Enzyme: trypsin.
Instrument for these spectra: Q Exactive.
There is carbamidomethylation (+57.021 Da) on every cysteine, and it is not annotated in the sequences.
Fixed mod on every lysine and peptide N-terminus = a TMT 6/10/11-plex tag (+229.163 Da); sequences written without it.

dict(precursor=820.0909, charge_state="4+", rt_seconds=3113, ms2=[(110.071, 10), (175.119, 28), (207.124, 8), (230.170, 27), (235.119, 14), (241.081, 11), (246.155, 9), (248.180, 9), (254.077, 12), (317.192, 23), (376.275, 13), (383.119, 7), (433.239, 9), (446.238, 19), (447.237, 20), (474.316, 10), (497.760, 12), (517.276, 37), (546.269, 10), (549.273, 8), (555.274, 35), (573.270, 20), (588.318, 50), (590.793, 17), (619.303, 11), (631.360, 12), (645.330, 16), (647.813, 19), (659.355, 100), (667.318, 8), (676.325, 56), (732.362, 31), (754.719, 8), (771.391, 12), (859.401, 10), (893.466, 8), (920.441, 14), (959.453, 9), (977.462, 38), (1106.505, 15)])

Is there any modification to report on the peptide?
Yes, phosphorylation on S15 and phosphorylation on S16.

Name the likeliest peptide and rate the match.
SEAAAPHTDAGGGLS(ph)S(ph)DEEEGTSSQAEAAR (very strong)

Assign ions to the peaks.
H immonium	110.071
y(1)+	175.119
internal-PH-CO	207.124
cleaved tag	230.170
internal-PH	235.119
y(2)+	246.155
y(3)+	317.192
b(7)++	447.237
b(8)++	497.760
b(3)+	517.276
b(9)-H2O++	546.269
b(9)++	555.274
b(4)+	588.318
b(10)++	590.793
b(11)++	619.303
a(5)+	631.360
y(6)+	645.330
b(12)++	647.813
b(5)+	659.355
b(13)-H2O++	667.318
b(13)++	676.325
y(7)+	732.362
b(7)+	893.466
y(9)+	920.441
y(10)-H2O+	959.453
y(10)+	977.462
y(11)+	1106.505